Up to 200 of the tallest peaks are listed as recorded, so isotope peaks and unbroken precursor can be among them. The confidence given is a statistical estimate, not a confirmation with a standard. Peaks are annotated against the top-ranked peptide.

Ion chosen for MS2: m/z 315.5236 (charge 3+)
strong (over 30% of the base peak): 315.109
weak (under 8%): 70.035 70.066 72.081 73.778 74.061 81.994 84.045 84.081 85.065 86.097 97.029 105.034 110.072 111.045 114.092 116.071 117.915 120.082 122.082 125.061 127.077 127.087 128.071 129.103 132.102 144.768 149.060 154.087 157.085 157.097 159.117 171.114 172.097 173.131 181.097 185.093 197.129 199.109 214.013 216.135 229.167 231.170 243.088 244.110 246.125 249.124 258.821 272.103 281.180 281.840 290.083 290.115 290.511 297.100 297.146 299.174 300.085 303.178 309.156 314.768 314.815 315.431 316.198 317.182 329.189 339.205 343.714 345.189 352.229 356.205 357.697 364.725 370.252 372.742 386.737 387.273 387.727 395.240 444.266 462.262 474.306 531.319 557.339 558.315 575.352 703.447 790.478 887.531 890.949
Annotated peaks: 132.102 y1; 231.170 y2; 387.273 y3; 474.306 y4; 575.352 y5; 703.447 y6; 352.229 y6²⁺; 790.478 y7; 887.531 y8; 444.266 y8²⁺; 357.697 b7²⁺; 114.092 y1-H2O; 370.252 y3-NH3; 557.339 y5-H2O; 343.714 y6-NH3²⁺; 386.737 y7-H2O²⁺; 127.087 a2; 157.097 internal PS-CO; 185.093 internal PS; 216.135 internal SK; 299.174 internal SKT-H2O; 317.182 internal SKT; 345.189 internal TSR; 70.066 P immonium; 72.081 V immonium; 74.061 T immonium; 84.081 K-NH3 immonium; 86.097 L/I immonium
Top candidate: GPSKTSRVL
ID confidence: secure, 99%
Other contenders: none
Elemental formula: C40H73N13O13
Precursor mass error: +4.1 ppm
Backbone bonds with an ion: 8 of 8
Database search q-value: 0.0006

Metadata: Source species: Homo sapiens. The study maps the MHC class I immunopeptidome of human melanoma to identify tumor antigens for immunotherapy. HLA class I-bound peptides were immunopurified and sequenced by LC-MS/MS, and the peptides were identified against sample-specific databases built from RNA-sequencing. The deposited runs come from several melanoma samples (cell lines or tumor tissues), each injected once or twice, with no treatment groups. The sample: extract: MHC class I immunoprecipitated peptides. Enzyme: none (no digestion step). Analysis was carried out on orbitrap.